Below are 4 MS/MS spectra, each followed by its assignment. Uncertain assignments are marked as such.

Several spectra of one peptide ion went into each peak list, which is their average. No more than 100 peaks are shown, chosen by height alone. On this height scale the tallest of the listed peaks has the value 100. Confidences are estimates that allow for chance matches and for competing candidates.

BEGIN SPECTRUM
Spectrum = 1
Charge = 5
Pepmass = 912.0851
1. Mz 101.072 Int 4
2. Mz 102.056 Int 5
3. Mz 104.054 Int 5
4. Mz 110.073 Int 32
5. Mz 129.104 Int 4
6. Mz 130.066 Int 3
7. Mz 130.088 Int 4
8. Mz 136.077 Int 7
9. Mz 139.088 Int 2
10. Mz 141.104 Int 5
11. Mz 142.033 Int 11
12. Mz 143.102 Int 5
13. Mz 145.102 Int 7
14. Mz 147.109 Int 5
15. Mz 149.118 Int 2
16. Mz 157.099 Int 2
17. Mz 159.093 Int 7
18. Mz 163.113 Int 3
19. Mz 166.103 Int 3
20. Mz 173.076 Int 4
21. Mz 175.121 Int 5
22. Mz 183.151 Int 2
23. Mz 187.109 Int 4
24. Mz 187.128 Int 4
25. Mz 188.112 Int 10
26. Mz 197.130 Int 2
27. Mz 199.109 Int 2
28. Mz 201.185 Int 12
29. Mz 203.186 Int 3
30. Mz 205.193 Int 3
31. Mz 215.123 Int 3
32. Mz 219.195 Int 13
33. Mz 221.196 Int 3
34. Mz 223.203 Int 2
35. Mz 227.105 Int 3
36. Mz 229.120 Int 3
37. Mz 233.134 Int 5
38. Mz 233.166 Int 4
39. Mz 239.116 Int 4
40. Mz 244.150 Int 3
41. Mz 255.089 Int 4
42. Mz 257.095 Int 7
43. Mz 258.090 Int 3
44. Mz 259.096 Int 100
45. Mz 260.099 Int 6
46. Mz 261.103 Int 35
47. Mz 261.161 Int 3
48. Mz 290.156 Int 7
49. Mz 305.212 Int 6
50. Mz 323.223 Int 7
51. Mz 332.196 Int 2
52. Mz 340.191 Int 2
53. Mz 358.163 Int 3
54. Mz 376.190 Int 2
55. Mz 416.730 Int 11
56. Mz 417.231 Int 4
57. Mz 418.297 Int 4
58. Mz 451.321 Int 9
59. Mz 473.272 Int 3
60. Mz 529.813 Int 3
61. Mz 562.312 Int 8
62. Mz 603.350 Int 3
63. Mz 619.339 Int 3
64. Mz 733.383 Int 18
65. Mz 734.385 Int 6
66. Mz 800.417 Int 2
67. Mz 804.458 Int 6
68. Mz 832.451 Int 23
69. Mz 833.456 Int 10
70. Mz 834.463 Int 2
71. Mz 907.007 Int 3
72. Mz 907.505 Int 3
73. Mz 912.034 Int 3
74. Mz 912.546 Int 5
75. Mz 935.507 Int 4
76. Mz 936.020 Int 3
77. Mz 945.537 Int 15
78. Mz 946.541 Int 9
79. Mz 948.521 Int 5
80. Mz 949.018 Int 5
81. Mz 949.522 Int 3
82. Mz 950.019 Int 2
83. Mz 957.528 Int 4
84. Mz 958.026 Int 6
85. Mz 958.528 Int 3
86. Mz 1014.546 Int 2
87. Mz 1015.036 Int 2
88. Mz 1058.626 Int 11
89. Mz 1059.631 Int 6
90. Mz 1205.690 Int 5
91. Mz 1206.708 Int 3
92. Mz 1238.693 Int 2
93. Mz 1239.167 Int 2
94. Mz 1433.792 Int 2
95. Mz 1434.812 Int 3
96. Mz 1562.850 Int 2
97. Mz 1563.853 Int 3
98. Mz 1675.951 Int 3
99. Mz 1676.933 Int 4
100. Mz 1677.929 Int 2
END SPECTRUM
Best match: (itraq8)-QEGNVILFIDELHTMVGAGK(itraq8)ADGAMDAGN(deam)M(ox)LK(itraq8)PAL 30% or (itraq8)-QEGNVILFIDELHTMVGAGK(itraq8)ADGAM(ox)DAGN(deam)MLK(itraq8)PAL 30% or (itraq8)-QEGNVILFIDELHTM(ox)VGAGK(itraq8)ADGAMDAGN(deam)MLK(itraq8)PAL 25%
From protein: Chaperone protein ClpB (clpB, P63284)
Position in protein: 269-303
Assignments under the best match: imm. Q = 101.072, imm. E = 102.056, imm. M = 104.054, imm. H = 110.073, whole tag = 305.212, int. IDE = 358.163, int. FID = 376.190, b2 = 562.312, b3 = 619.339, b4 = 733.383, b4 M+1 = 734.385, a5 = 804.458, b5 = 832.451, b5 M+1 = 833.456, b5 M+2 = 834.463, b13(2+) = 907.007, b13(2+) M+1 = 907.505, b6 = 945.537, b6 M+1 = 946.541, b14-18(2+) = 948.521, b14-18(2+) M+1 = 949.018, b14-18(2+) M+2 = 949.522, b14-18(2+) M+3 = 950.019, b14(2+) = 957.528, b14(2+) M+1 = 958.026, b14(2+) M+2 = 958.528, b15-17(2+) = 1014.546, b15-17(2+) M+1 = 1015.036, b7 = 1058.626, b7 M+1 = 1059.631, b8 = 1205.690, b8 M+1 = 1206.708, b10 = 1433.792, b10 M+1 = 1434.812, b11 = 1562.850, b11 M+1 = 1563.853, b12 = 1675.951, b12 M+1 = 1676.933, b12 M+2 = 1677.929

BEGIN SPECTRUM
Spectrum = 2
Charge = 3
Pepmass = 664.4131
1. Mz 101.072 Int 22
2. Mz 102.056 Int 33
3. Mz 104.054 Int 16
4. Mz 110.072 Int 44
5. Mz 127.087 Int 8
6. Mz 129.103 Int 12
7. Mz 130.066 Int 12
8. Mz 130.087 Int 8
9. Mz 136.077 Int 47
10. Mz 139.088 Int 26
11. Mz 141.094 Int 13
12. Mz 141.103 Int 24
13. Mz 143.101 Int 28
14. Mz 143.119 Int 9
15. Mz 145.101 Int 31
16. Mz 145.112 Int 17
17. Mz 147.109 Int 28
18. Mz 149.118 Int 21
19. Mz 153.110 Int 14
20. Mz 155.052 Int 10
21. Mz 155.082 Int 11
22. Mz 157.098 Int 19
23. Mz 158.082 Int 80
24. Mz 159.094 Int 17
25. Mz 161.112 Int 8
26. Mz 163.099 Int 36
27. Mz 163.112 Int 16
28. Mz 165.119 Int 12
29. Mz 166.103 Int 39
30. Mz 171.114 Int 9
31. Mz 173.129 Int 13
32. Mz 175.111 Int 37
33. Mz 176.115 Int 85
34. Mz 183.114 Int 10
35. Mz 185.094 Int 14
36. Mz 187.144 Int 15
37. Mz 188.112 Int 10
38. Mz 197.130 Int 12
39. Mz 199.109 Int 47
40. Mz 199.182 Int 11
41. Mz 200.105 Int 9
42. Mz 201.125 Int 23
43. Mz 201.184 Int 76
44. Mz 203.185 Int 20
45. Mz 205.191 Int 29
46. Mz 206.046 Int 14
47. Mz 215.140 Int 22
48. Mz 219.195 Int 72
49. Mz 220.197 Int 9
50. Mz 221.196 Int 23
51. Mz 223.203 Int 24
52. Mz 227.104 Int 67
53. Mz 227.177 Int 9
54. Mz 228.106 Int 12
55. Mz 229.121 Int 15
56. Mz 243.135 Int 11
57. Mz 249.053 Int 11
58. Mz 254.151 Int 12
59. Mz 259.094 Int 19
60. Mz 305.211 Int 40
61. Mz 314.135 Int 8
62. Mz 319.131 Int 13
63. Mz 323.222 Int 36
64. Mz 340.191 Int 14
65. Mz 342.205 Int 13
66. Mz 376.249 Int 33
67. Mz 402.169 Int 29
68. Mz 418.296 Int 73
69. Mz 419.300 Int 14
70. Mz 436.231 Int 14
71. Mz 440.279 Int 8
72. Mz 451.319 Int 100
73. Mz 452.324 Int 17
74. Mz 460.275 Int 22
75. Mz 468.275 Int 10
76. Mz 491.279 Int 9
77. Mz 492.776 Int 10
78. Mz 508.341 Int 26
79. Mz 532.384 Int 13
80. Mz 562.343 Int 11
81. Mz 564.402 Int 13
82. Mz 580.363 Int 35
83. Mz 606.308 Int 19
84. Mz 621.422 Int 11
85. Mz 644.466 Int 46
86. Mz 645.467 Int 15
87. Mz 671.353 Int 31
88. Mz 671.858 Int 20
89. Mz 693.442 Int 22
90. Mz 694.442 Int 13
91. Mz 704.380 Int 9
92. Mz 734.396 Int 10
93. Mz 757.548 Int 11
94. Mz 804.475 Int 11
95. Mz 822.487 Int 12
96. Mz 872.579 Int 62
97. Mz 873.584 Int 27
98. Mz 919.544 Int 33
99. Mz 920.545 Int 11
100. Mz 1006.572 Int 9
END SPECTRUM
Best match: (itraq8)-LILLDISPEIEK(itraq8) 99%
Calculated mass: 1990.2176 Da
From protein: Oxidoreductase UcpA (ucpA, P37440)
Position in protein: 33-44
Assignments: imm. E = 102.056, whole tag = 305.211, b1 = 418.296, b1 M+1 = 419.300, y1 = 451.319, y1 M+1 = 452.324, y5(2+) = 460.275, y2-18 = 562.343, y2 = 580.363, b3 = 644.466, b3 M+1 = 645.467, y3 = 693.442, y3 M+1 = 694.442, b4 = 757.548, y4-18 = 804.475, y4 = 822.487, b5 = 872.579, b5 M+1 = 873.584, y5 = 919.544, y5 M+1 = 920.545, y6 = 1006.572

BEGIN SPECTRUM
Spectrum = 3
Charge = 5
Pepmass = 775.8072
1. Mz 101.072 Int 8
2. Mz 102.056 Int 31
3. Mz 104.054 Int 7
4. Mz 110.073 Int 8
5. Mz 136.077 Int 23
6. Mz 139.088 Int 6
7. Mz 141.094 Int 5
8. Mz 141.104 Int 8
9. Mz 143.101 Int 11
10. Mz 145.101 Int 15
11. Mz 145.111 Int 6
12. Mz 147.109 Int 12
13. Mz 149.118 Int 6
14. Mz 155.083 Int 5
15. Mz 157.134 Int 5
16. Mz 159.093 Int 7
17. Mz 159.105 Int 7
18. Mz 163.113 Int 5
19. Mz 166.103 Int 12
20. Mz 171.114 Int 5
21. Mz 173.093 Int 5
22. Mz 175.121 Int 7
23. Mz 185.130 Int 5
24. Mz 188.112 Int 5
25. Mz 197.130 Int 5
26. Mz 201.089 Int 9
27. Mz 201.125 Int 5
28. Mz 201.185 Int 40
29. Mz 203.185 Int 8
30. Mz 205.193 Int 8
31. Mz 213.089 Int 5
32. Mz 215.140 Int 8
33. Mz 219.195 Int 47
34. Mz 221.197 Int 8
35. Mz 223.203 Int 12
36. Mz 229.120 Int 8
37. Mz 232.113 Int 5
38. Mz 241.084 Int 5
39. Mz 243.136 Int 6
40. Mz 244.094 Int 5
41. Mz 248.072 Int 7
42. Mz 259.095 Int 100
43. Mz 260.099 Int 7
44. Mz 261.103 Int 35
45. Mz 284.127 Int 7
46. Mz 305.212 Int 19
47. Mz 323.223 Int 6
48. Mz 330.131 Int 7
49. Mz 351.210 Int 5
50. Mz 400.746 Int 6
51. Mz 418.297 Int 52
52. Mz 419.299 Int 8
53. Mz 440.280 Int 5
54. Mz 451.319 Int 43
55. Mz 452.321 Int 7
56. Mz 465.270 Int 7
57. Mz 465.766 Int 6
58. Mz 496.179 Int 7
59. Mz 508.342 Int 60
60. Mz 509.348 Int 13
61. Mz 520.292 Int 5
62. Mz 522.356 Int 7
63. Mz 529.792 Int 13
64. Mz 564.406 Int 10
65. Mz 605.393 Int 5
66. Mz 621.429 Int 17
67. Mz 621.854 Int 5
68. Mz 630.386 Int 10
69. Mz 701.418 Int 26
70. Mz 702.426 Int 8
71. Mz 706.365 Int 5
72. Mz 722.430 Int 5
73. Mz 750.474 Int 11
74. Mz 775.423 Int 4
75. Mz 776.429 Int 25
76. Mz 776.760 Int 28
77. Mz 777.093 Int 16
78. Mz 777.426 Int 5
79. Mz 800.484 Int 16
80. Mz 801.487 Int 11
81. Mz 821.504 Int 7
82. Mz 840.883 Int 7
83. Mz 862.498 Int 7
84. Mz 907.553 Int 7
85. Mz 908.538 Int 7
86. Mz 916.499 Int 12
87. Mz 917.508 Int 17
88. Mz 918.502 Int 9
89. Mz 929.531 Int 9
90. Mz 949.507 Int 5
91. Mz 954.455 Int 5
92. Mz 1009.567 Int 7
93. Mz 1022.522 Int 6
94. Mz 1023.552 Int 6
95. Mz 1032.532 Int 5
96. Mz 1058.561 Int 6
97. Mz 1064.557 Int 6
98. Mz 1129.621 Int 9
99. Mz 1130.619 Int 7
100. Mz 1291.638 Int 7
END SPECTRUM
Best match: (itraq8)-LPDAVEEAIEAEMEK(itraq8)EISC(cam)VDSAELGK(itraq8) 99%
Calculated mass: 3873.9996 Da
From protein: Phosphoglucosamine mutase (glmM, P31120)
Position in protein: 121-147
Assignments: imm. E = 102.056, imm. M = 104.054, int. PDA = 284.127, whole tag = 305.212, int. EEA = 330.131, b1 = 418.297, b1 M+1 = 419.299, y1 = 451.319, y1 M+1 = 452.321, y2 = 508.342, y2 M+1 = 509.348, y3 = 621.429, b3 = 630.386, b4 = 701.418, b4 M+1 = 702.426, y4 = 750.474, b5 = 800.484, b5 M+1 = 801.487, y5 = 821.504, y6 = 908.538, b6 = 929.531, y7 = 1023.552, b7 = 1058.561, b8 = 1129.621, b8 M+1 = 1130.619

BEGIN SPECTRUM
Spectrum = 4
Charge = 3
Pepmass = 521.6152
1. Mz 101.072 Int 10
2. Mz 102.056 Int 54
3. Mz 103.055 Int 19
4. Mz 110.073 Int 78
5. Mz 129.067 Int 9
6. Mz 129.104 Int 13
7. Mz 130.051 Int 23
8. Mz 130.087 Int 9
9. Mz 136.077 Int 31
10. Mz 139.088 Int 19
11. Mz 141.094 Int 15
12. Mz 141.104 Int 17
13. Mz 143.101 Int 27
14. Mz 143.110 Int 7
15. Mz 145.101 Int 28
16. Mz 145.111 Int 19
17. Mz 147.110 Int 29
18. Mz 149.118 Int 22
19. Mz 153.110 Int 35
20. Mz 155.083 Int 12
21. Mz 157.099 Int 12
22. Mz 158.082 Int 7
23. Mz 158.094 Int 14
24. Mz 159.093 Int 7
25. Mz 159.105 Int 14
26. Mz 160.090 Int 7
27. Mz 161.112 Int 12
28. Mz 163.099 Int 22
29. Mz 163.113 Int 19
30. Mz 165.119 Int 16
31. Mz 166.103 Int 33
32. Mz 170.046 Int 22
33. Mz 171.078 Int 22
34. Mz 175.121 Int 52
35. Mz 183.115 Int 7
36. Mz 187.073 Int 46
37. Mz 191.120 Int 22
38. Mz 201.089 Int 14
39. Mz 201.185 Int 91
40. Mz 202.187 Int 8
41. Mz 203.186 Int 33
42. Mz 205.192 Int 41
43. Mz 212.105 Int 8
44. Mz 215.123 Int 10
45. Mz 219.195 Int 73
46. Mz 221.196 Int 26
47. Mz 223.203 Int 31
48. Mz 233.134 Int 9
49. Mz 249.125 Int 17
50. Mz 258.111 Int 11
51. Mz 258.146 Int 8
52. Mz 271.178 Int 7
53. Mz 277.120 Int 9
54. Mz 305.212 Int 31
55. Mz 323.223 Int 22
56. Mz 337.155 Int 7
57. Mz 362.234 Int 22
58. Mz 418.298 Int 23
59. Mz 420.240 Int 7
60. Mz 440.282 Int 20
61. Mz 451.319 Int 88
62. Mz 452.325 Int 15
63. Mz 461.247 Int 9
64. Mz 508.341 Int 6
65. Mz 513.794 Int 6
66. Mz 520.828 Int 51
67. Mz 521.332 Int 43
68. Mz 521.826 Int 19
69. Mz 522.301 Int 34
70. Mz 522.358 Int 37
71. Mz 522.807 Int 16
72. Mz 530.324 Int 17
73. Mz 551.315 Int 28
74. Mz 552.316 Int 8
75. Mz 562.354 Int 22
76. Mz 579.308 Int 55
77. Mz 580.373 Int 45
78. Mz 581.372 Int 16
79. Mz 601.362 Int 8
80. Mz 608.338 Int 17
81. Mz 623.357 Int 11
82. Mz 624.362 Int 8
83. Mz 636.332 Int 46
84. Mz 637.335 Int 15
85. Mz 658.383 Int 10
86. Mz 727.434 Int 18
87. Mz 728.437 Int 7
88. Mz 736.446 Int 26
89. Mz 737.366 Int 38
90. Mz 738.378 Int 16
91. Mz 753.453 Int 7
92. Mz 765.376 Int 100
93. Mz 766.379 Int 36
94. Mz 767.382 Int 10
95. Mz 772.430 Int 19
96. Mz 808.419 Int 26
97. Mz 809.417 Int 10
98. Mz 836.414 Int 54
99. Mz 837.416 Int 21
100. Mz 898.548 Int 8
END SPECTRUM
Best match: (itraq8)-Q(pyro)YGEAFEK(itraq8) 99%
Calculated mass: 1561.8238 Da
From protein: Dihydrolipoyllysine-residue succinyltransferase component of 2-oxoglutarate dehydrogenase complex (sucB, P0AFG6)
Position in protein: 219-226
Assignments: imm. E = 102.056, imm. Y = 136.077, int. GEA = 258.111, whole tag = 305.212, y1 = 451.319, y1 M+1 = 452.325, a2 = 551.315, a2 M+1 = 552.316, y2-18 = 562.354, b2 = 579.308, a3 = 608.338, b3 = 636.332, b3 M+1 = 637.335, y3 = 727.434, y3 M+1 = 728.437, b4 = 765.376, b4 M+1 = 766.379, b4 M+2 = 767.382, a5 = 808.419, a5 M+1 = 809.417, b5 = 836.414, b5 M+1 = 837.416

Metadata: The biological material was derived from Escherichia coli. The fragmentation method was HCD.